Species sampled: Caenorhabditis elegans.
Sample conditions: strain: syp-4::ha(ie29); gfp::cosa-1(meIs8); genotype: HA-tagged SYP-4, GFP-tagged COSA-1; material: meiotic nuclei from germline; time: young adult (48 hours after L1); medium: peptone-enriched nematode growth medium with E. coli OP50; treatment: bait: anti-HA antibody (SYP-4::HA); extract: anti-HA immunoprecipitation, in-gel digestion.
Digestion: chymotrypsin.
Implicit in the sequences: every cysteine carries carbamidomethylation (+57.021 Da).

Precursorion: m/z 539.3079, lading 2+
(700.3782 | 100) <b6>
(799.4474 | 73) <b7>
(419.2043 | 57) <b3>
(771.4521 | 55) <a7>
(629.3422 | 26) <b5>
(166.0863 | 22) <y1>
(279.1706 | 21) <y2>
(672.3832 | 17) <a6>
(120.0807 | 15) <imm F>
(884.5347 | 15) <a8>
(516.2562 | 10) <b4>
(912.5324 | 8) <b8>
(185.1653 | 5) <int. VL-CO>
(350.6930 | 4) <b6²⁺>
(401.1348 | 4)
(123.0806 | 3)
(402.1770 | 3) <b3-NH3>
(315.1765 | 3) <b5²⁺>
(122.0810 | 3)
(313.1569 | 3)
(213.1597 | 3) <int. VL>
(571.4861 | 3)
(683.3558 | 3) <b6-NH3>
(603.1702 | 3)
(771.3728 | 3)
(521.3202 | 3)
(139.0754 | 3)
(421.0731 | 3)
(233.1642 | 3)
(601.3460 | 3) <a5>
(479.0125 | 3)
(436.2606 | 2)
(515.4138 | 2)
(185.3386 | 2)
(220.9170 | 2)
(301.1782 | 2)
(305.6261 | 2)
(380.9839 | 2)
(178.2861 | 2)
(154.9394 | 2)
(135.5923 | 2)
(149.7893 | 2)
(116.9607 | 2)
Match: RFDPLAVLF (prob. 0.99)
PTMs: none
Chemical formula: C53H80N12O12
Protein match: Prolyl 4-hydroxylase subunit alpha-2 (phy-2, Q20065)
Position in protein: 322-330
Organism: Caenorhabditis elegans
Measured neutral mass: 1076.601 Da